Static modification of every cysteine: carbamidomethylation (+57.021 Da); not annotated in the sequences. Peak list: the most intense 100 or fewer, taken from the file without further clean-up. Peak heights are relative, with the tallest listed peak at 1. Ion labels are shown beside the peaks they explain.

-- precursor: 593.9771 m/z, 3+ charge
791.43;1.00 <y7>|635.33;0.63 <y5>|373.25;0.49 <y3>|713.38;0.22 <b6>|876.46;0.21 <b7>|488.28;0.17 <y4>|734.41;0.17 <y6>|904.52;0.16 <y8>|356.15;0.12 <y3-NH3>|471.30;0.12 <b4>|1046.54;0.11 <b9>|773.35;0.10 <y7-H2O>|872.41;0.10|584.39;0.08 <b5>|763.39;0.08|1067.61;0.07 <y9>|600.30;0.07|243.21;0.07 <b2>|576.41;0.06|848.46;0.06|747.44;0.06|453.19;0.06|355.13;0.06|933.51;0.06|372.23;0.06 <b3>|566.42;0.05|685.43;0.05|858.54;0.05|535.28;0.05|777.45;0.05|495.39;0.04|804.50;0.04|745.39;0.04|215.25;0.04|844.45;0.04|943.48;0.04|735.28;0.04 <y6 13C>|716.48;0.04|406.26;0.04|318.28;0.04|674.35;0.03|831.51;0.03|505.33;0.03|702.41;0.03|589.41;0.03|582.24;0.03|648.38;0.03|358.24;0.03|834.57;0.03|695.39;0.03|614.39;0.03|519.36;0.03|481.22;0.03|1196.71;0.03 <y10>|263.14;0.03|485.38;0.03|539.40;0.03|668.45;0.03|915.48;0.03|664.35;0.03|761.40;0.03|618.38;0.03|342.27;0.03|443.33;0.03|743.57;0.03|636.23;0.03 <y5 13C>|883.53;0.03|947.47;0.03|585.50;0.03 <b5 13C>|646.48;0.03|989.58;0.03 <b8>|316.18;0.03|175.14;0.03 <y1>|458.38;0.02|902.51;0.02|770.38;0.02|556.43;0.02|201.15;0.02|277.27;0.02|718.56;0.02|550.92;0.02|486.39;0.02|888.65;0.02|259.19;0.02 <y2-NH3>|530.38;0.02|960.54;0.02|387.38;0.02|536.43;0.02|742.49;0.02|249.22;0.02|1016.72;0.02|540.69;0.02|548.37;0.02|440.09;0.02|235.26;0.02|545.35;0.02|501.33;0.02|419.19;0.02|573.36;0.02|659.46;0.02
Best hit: LEEVLEYLGVFDPTR
Estimated probability: 99%
Mods: none
Share of listed intensity explained: 61%
Backbone bonds with an ion: 12 of 14
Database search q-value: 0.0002
Precursor neutral mass: 1778.909 Da

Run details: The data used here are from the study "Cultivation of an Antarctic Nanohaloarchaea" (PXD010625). Protease used: trypsin. Instrument | Orbitrap Fusion Lumos. MS2 resolution: low (0.5 m/z tolerance).